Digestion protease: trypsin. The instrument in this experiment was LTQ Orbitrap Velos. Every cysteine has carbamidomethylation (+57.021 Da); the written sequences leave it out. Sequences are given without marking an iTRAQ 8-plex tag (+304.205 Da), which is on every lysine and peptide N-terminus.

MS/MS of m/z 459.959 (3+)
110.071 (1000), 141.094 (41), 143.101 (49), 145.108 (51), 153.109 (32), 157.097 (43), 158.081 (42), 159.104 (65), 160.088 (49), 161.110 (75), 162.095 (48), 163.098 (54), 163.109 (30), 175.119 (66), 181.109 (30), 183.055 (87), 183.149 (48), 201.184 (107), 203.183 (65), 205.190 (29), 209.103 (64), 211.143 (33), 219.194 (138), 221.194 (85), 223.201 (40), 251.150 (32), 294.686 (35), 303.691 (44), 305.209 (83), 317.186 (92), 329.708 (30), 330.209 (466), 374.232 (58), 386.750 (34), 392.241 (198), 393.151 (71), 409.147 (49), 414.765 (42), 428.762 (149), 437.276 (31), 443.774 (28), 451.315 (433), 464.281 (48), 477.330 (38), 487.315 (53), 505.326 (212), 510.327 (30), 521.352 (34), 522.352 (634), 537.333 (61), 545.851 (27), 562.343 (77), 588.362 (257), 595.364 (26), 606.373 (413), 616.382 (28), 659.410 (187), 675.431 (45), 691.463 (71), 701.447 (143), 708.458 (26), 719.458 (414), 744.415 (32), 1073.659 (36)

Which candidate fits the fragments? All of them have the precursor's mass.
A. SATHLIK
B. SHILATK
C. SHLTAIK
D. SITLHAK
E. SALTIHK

D, SITLHAK. Matched b and y ion counts: 3 for A, 3 for B, 3 for C, 12 for D and 3 for E.

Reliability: 99%
Ion assignments:
- 110.071: imm. H
- 181.109: HA-CO internal
- 209.103: HA internal
- 251.150: LH internal
- 305.209: whole tag
- 330.209: y3++
- 386.750: y4++
- 392.241: b1
- 428.762: b5++
- 437.276: y5++
- 451.315: y1
- 464.281: b6++
- 477.330: a2
- 487.315: b2-H2O
- 505.326: b2
- 522.352: y2
- 588.362: b3-H2O
- 606.373: b3
- 659.410: y3
- 691.463: a4
- 701.447: b4-H2O
- 719.458: b4